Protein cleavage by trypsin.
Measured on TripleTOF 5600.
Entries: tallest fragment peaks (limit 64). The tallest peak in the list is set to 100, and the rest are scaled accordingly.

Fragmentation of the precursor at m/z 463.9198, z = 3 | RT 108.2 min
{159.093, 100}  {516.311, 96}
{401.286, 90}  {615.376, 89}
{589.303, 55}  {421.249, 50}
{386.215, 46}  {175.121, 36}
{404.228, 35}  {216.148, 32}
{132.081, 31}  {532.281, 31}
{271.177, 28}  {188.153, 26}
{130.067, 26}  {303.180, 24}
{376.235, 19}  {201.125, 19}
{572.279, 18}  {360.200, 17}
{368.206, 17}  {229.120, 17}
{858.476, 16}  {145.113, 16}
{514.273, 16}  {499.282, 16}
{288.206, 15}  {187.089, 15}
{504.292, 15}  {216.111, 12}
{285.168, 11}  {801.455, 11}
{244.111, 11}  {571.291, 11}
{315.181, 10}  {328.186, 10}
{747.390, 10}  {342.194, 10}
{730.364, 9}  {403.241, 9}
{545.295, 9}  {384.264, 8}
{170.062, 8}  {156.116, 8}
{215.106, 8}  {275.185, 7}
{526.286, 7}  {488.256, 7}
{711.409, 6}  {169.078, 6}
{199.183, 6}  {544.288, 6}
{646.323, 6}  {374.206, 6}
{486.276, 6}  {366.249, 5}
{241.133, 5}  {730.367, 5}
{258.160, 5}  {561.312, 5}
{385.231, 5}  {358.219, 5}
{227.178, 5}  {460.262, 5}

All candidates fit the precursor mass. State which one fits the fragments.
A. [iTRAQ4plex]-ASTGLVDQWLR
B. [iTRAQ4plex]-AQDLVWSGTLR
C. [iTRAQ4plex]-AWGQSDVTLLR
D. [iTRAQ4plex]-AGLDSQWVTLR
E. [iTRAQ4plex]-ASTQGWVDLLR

E, i.e. [iTRAQ4plex]-ASTQGWVDLLR. b and y ions matched in the spectrum: 6 for A, 4 for B, 4 for C, 3 for D and 13 for E.

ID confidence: firm
Identified fragments:
159.09  imm. W
175.12  y1
188.15  a1
216.15  b1
271.18  y2-NH3
275.19  a2
285.17  b2-H2O
288.21  y2
303.18  b2
328.19  VDL internal
376.24  a3
384.26  y3-NH3
386.22  b3-H2O
401.29  y3
404.23  b3
499.28  y4-NH3
514.27  b4-H2O
516.31  y4
532.28  b4
544.29  y9++
561.31  a5
571.29  b5-H2O
572.28  b5-NH3
589.30  b5
615.38  y5
801.46  y6
858.48  y7